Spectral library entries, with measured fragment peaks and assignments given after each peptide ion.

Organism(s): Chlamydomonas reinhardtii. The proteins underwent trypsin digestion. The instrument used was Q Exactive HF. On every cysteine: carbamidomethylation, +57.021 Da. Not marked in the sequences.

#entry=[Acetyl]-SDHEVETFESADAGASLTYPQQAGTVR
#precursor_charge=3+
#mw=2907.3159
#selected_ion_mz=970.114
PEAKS
226.118[10] [int PQ]
274.102[14] [int SAD]
303.541[16]
329.234[12]
349.230[12]
376.152[14]
382.137[16] [b3]
403.148[19] [int ESAD]
428.736[26] [y8(2+)]
432.254[27] [y4]
485.703[20]
503.296[25] [y5]
511.178[83] [b4]
593.231[39] [b10-18(2+)]
602.234[33] [b10(2+)]
610.250[83] [b5]
628.758[41] [b11-18(2+)]
739.286[238] [b6]
822.316[143] [b7-18]
840.339[248] [b7]
856.461[997] [y8]
890.317[54]
972.515[96]
987.394[97] [b8]
1019.521[479] [y9]
1102.535[72]
1116.442[416] [b9]
1120.572[999] [y10]
1234.641[161]
1320.695[339] [y12]
1390.532[135]
P(correct): 99%